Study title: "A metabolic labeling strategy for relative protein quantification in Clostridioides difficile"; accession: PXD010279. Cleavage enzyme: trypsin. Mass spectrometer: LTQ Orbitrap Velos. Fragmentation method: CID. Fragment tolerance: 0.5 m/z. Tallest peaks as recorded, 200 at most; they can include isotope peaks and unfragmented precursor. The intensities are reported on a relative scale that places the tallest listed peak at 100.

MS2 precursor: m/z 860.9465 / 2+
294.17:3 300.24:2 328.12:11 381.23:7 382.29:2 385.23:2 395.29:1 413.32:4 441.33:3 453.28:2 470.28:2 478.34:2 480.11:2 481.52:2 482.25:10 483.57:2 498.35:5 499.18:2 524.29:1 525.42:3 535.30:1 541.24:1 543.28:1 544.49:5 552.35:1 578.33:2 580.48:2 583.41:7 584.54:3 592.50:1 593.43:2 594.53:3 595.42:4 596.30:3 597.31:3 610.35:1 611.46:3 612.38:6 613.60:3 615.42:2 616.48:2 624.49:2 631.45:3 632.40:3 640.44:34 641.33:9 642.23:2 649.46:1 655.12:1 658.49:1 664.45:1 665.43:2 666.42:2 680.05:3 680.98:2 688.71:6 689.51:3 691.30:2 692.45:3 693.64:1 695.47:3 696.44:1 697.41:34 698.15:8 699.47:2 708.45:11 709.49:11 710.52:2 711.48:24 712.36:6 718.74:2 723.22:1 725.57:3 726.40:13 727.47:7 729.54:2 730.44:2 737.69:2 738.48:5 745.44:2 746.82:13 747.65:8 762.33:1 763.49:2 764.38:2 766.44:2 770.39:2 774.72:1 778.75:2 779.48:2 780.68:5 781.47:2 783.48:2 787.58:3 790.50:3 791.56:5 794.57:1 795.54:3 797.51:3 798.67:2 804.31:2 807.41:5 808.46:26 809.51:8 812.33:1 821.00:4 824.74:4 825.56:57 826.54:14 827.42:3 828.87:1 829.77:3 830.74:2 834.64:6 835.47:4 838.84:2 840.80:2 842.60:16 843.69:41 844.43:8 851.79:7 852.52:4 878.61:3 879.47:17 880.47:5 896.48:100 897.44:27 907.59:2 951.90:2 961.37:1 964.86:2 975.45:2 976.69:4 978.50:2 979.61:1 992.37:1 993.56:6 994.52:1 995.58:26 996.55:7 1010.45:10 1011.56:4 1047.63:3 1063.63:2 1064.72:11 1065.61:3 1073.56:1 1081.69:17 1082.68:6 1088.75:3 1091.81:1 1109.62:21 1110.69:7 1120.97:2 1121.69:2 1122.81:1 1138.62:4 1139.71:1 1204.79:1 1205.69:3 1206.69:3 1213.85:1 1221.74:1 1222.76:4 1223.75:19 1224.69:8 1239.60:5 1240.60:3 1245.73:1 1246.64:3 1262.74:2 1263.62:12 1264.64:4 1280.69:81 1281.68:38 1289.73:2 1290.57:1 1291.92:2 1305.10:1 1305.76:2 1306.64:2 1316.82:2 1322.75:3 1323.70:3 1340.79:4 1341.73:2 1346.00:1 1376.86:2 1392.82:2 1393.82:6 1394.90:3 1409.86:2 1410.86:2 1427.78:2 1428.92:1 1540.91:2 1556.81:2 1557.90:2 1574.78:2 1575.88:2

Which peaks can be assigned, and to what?
- 294.17: y2 +FK
- 381.23: y3 +S
- 482.25: y4 +T
- 583.41: y5 +T
- 640.44: y6 +G
- 711.48: y7 +A
- 825.56: y8 +N
- 896.48: y9 +A
- 995.58: y10 +V
- 1109.62: y11 +N
- 1223.75: y12 +N
- 1280.69: y13 +G
- 1393.82: y14 +I
- 697.41: y14^2+
- 746.82: y15^2+ +V
- 328.12: b3 +LDV
- 441.33: b4 +I
- 726.40: b7 +GNN
- 1010.45: b10 +VAN
- 1081.69: b11 +A
- 1138.62: b12 +G
- 1239.60: b13 +T
- 1340.79: b14 +T
- 1427.78: b15 +S
- 1574.78: b16 +F
- 1205.69: y12-18
- 1262.74: y13-18
- 1263.62: y13-17
- 594.53: b6-18
- 595.42: b6-17
- 708.45: b7-18
- 709.49: b7-17
- 993.56: b10-17
- 1064.72: b11-17
- 1121.69: b12-17
- 1222.76: b13-17
- 1322.75: b14-18
- 808.46: b8-17 or y8-17
- 879.47: b9-17 or y9-17
- 382.29: y3 13C
- 641.33: y6 13C
- 710.52: b7-17 13C
- 712.36: y7 13C
- 727.47: b7 13C
- 826.54: y8 13C
- 897.44: y9 13C
- 994.52: b10-17 13C
- 996.55: y10 13C
- 1011.56: b10 13C
- 1065.61: b11-17 13C
- 1082.68: b11 13C
- 1122.81: b12-17 13C
- 1139.71: b12 13C
- 1224.69: y12 13C
- 1240.60: b13 13C
- 1264.64: y13-17 13C
- 1281.68: y13 13C
- 1341.73: b14 13C
- 1394.90: y14 13C
- 1428.92: b15 13C
- 1575.88: b16 13C

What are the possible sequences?
1) LDVIGNNVANAGTTSFK: 99%

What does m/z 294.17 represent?
m/z 294.17 = y2; the last 2 residues (FK), charge 1+.